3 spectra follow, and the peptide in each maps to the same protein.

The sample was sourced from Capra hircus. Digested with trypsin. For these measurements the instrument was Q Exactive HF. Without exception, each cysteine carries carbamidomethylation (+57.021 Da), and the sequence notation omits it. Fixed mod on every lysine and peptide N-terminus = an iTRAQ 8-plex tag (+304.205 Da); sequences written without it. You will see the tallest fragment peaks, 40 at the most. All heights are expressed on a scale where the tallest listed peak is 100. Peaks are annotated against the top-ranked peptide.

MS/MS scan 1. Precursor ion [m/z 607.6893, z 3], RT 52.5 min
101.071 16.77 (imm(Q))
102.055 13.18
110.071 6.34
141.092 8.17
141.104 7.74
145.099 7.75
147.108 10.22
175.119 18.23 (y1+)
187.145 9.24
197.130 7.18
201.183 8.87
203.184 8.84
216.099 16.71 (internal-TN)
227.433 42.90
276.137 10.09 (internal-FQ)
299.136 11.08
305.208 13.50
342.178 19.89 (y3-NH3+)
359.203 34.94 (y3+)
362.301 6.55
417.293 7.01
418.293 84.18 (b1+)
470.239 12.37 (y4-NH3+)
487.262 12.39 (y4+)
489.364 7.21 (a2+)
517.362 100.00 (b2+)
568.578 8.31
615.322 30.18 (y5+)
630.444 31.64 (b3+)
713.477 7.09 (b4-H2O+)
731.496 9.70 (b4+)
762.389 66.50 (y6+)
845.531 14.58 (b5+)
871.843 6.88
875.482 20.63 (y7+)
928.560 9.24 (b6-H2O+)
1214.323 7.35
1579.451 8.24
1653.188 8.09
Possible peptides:
#1 LVITNTLFQQPSR [high, 99%]

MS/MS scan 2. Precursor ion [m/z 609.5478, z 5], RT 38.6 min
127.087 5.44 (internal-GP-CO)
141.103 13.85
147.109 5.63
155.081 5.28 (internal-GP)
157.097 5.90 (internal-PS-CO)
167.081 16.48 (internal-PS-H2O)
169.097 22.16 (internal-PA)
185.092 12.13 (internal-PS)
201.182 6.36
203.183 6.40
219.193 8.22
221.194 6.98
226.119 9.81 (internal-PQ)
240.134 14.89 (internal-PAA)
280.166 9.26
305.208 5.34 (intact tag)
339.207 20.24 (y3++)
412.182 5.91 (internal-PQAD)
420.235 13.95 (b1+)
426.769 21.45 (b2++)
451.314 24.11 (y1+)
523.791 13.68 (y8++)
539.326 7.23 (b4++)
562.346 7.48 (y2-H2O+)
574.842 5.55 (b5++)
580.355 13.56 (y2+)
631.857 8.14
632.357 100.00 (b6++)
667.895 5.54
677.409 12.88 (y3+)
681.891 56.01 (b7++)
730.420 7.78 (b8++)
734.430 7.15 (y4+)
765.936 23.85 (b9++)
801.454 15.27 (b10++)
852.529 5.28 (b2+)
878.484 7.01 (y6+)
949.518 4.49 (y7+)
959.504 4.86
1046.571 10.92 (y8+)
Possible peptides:
#1 DKPQADVPAAVPSLPAGSGPEK [high, 99%]

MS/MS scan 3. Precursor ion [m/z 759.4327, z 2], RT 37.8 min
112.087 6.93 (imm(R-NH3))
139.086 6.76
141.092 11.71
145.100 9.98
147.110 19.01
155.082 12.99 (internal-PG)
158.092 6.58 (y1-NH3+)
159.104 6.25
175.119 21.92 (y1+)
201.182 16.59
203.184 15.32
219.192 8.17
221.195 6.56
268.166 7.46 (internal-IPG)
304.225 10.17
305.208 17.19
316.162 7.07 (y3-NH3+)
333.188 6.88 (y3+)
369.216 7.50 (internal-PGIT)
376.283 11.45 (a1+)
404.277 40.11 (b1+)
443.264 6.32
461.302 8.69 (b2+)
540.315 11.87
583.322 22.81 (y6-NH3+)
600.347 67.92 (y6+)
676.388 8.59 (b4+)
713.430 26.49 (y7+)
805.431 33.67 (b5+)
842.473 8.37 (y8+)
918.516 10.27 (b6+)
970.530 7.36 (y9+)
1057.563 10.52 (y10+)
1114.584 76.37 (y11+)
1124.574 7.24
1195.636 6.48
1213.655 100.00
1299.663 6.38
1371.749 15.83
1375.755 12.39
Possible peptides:
#1 VGSQEIPGITGR [high, 99%]

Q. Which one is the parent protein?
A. p97Bcnt protein (p97bcnt, B6F238).

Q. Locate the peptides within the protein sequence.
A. VGSQEIPGITGR (387-398), LVITNTLFQQPSR (420-432), DKPQADVPAAVPSLPAGSGPEK (560-581).

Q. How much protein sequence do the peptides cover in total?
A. They cover 47 of 592 residues (8%).